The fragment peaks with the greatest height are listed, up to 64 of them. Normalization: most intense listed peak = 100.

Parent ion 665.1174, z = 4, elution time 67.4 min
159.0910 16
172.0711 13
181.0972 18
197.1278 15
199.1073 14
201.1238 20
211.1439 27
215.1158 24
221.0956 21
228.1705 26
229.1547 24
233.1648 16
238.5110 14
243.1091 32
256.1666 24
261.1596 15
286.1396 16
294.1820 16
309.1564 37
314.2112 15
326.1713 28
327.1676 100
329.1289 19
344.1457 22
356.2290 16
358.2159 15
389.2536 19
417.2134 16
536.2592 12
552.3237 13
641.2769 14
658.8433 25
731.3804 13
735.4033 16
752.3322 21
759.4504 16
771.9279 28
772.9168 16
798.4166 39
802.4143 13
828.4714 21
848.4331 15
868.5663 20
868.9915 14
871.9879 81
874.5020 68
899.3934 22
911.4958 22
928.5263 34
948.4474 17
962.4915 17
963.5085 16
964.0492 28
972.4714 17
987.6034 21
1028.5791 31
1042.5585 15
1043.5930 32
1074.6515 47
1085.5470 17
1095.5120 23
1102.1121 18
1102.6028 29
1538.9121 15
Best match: (cam)-NAVLFEAISLIIHHDSEPNLLVR - tentative, 60%; or anything else - tentative, 40%
Assignments: 871.9879 y15(2+); 928.5263 y16(2+); 243.1091 b2; 1028.5791 y18(2+); 964.0492 y17(2+); 771.9279 y13(2+); 658.8433 y11(2+); 215.1158 a2; 828.4714 y14(2+); 1102.1121 y19(2+); 356.2290 y6(2+); 314.2112 internal ISL; 1042.5585 y9; 731.3804 b6; 172.0711 b1; 802.4143 b7

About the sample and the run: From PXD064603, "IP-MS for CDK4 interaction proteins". Material from Homo sapiens was analysed. The peptides result from digestion with trypsin. The instrument was Orbitrap Fusion Lumos, and the fragmentation method was HCD.